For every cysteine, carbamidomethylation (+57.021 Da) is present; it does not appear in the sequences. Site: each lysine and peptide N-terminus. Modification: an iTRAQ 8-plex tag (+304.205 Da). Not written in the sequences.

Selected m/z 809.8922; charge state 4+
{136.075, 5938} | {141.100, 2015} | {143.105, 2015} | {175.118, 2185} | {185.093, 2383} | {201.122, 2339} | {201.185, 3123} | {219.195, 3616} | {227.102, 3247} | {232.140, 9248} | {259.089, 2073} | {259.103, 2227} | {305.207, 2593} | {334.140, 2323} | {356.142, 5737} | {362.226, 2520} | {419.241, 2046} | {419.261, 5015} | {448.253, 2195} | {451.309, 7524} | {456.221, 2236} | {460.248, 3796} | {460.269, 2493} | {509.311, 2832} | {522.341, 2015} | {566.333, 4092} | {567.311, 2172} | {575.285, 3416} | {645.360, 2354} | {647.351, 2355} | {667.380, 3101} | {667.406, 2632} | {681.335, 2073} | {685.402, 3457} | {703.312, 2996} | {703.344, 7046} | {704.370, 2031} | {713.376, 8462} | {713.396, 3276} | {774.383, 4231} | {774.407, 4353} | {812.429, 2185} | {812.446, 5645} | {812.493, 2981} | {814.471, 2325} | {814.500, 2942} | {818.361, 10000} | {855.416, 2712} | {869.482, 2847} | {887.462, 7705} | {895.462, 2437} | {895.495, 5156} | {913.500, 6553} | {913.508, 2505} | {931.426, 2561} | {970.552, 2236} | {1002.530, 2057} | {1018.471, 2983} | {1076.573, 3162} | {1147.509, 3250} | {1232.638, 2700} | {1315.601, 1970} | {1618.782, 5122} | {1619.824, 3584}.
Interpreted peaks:
y8	818.361
y2	232.140
y7	703.344
imm. Y	136.075
b5	812.446
b6-H2O	895.495
p++	1618.782
b3	566.333
y4	460.248
a4	685.402
y5	575.285
b4	713.396
y11	1147.509
b7	1076.573
y10	1018.471
b2	509.311
b9-H2O	1232.638
b6	913.508
y1	175.118
Candidate sequences:
1. GFGFVTYSSPEEVNSAIESLDGADLN(deam)GR 98%
Modifications: deamidation on N26
Precursor error: -2.1 ppm
Bond coverage: 14 of 27
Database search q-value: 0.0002
Order taken from the database: G1-F2, S8-I17, S19-L20, G22-A23, L25-N26

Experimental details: This one is from Arachis hypogaea. Sample details: run type: fraction series; material: shell; extract: high-pH reversed-phase peptide fraction; itraq channels: mixed treatment conditions. The proteins were cleaved with trypsin. Analysis was carried out on TripleTOF 5600.